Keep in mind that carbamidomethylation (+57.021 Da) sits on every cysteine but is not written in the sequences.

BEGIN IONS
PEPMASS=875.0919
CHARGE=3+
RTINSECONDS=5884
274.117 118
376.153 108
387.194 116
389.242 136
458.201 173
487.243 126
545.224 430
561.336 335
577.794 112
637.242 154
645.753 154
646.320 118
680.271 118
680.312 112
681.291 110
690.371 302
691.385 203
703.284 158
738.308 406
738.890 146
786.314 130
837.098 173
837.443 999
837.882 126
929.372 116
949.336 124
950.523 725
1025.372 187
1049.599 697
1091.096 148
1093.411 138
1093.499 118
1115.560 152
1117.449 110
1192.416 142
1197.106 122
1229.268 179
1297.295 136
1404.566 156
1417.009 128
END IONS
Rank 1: VNEDSEDQTASDLAVVLFETATLR
Confidence: 0.90
Calculated mass: 2622.2661 Da | Matched intensity: 43% | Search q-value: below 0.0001 | Protein match: Endoplasmin (hsp90b1, A0A8C9Y0S0) | Position in protein: 704-727 | Neutral mass: 2622.254 Da | Residues whose order the peaks leave open: V1-S5, E6-L13, A14-V15, T20-R24
Fragment matches: 545.224 b5, 561.336 y5, 690.371 y6, 837.443 y7, 950.523 y8, 1049.599 y9, 1404.566 b13

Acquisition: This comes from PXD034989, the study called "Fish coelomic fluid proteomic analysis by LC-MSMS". The protein sample was treated with trypsin for digestion. The instrument in this experiment was timsTOF Pro.